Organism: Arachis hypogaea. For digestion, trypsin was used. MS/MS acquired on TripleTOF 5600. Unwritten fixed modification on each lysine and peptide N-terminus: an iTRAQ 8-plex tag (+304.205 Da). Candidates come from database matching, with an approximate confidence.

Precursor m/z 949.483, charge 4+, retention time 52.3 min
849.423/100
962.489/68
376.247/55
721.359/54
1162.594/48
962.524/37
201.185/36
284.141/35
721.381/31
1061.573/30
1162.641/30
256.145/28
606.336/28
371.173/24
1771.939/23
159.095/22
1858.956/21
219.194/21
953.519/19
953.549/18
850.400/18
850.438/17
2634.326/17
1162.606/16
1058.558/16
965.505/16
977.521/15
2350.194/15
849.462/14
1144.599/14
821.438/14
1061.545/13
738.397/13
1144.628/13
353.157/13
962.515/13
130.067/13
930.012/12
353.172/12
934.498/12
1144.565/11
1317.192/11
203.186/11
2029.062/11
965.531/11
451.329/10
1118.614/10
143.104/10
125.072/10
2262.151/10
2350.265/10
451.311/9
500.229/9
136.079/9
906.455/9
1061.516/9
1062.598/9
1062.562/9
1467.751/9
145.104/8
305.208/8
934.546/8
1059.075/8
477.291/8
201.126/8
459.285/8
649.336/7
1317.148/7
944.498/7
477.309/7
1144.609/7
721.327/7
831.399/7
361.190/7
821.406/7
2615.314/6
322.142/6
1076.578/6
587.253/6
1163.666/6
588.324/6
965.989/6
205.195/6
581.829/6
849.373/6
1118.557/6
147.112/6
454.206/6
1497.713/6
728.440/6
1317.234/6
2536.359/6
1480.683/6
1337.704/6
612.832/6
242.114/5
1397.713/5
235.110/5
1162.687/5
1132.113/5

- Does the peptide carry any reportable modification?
  No modifications to list.

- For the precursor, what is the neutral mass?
  3793.903 Da, which is the difference m/z − 1.00728 multiplied by 4.

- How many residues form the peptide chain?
  Residues: 28.

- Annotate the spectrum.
  y1+ 451.311, y5+ 953.549, y7++ 612.832, y12+ 1771.939, y13++ 930.012, y14++ 965.531, y15+ 2029.062, y16++ 1058.558, y17++ 1132.113, y18+ 2350.265, y19+ 2536.359, y20++ 1317.192, b1+ 376.247, b2+ 477.291, b3+ 606.336, b4+ 721.359, b5+ 849.423, b6+ 962.515, b7+ 1061.573, b8+ 1162.641, y11-NH3++ 849.462, y20-H2O+ 2615.314, b2-H2O+ 459.285, b3-H2O+ 588.324, b5-H2O+ 831.399, b6-H2O+ 944.498, b8-H2O+ 1144.609

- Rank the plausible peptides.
  1) ATEDQLVTPWSFSVASGYTLLRDPQYNK (prob. 99%)

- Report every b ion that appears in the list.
  b1, b2, b3, b4, b5, b6, b7 and b8.

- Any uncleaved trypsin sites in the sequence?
  Missed cleavage count: 1; located after R22.

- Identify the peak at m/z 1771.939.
  The m/z 1771.939 peak is y12+, meaning the last 12 residues (GYTLLRDPQYNK), charge 1+.

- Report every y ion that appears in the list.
  y1, y5, y7, y12, y13, y14, y15, y16, y17, y18, y19 and y20.